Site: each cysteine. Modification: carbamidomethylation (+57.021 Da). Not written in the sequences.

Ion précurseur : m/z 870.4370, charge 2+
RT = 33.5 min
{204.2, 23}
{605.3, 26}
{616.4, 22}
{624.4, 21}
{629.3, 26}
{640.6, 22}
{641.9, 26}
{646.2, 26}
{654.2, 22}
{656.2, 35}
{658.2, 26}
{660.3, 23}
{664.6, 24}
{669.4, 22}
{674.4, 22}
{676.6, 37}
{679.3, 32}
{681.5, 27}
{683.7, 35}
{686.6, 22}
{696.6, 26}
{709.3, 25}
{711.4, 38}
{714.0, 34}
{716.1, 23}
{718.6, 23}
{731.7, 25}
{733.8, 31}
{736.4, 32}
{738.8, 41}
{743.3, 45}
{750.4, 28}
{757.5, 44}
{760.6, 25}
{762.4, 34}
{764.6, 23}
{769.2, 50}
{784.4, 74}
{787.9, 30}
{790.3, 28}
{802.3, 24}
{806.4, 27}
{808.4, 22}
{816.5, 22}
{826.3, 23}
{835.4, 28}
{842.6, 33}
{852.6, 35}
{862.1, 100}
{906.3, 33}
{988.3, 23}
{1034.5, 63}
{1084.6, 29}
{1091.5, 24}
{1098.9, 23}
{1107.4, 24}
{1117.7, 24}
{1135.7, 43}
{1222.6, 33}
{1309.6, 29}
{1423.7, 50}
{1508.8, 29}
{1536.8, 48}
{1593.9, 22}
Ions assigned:
- 204.2: y2
- 605.3: y6
- 1084.6: y10
- 656.2: b7
- 743.3: b8
- 906.3: b9
- 1034.5: b10
- 1135.7: b11
- 1222.6: b12
- 1309.6: b13
- 1423.7: b14
- 1536.8: b15
- 769.2: b15 2+
- 1593.9: b16
- 816.5: y8-H2O
- 1117.7: b11-H2O
- 1508.8: a15
Shortlist:
#1 AASRQAASYQTSSNLGK (0.99)
Modifications: none
Error: -0.2 ppm
Share of listed intensity explained: 30%
Bonds covered: 10 of 16
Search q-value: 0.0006
Species: Pogona vitticeps
Precursor neutral mass: 1738.859 Da

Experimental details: Sampled organism(s): Pogona vitticeps. Tissue homogenized in RIPA buffer with protease inhibitors, trypsin digestion, nanoLC C18 60 min gradient, Orbitrap Fusion Lumos positive DDA, HCD with ion-trap MS2, label-free quantification, Mascot search. Peptides were produced with trypsin as the protease. The instrument used was Orbitrap Fusion Lumos. Fragments were measured at unit resolution, so match them within 0.5 m/z.